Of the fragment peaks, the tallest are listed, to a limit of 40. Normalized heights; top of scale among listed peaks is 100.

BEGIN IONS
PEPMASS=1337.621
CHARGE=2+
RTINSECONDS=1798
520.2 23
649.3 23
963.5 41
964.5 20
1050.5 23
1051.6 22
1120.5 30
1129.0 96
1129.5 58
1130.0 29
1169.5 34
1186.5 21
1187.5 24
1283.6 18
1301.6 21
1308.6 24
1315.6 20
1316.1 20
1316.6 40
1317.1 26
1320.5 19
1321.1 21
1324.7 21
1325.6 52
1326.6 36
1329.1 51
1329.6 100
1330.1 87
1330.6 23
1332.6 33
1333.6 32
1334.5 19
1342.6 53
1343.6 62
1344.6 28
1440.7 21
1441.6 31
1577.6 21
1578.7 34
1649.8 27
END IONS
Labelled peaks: b_5 = 520.2; y_6 or b_6-H2O = 649.3; y_10-NH3 = 1050.5; y_20++ = 1129.0; y_21++ = 1186.5; b_12-NH3 = 1315.6; y_12-H2O = 1324.7; b_12 = 1332.6; b_12 M+1 = 1333.6; y_12 = 1342.6; y_13-NH3 = 1440.7; y_14-NH3 = 1577.6
Suggested sequence: AMTDTFTLQAHDQFSPFSSSSGRR (about even)

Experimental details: The sample analysed here came from Homo sapiens. Proximity labeling with split TurboID in HEK293A cells co-transfected with NTD-RRP1B and CTD-PP1g, labeled with biotin for 4 h, to identify proteins near the RRP1B–PP1γ complex. Biotinylated proteins were affinity-purified and either digested on-bead or separated by SDS-PAGE. Streptavidin-agarose affinity purification of biotinylated proteins from one 15 cm dish; on-bead tryptic digestion; LC-MS/MS on LTQ Orbitrap with 45 or 60 min gradients; MaxQuant analysis. Experimental condition: strain: HEK293A; material: cells; genotype: co-transfected NTD-RRP1B and CTD-PP1g split TurboID; treatment: biotin labeling; time: 4 h biotin labeling; extract: streptavidin affinity purification, on-bead digestion. The digest was prepared with trypsin. Note that the data were acquired on LTQ Orbitrap with HCD fragmentation. Fragment m/z values are accurate only to about 0.5.